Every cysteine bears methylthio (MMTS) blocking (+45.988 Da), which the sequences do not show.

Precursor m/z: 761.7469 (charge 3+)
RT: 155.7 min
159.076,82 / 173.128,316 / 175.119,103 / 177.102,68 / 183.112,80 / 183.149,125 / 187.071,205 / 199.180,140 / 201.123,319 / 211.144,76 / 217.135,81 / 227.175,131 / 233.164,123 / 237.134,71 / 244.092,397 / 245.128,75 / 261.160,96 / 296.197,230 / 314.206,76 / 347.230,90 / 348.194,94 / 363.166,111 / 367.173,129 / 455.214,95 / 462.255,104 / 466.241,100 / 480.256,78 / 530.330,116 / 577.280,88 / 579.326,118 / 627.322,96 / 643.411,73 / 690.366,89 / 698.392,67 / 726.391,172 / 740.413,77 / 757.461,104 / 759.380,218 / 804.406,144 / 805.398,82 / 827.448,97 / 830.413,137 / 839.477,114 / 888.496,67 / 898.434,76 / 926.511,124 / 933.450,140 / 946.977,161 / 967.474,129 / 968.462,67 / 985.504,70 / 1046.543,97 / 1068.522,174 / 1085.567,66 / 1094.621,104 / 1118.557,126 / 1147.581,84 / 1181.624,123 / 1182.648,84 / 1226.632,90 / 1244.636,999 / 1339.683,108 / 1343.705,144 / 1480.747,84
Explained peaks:
ion	m/z
y(3)	347.230
y(4)	462.255
y(5)	577.280
y(6)	690.366
y(7)	804.406
y(8)	933.450
y(9)	1046.543
y(10)	1147.581
y(11)	1244.636
y(12)	1343.705
y(13)	1480.747
y(17)++	985.504
y(19)++	1085.567
b(2)	201.123
b(3)	314.206
b(13)++	740.413
y(11)-H2O	1226.632
b(2)-H2O	183.112
b(3)-H2O	296.197
a(2)	173.128
internal-TQH	367.173
internal-TQHV	466.241
internal-LTQH	480.256
Best hit: ISLFLTQHVPTLENLDDSIK
Probability: 99%
Could also be: none
Theoretical neutral mass: 2282.2158 Da; Cleavages seen: 14 of 19; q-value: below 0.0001; From protein: Midasin (MDN1, Q12019); Protein positions: 584-603; Species: Saccharomyces cerevisiae

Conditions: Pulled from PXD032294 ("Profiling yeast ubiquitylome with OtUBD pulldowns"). This sample is of Saccharomyces cerevisiae origin. Recorded for this sample: material: whole cell lysate, affinity pulldown eluate; medium: YPD; time: mid-exponential phase. Protein cleavage by trypsin. Run on Q Exactive.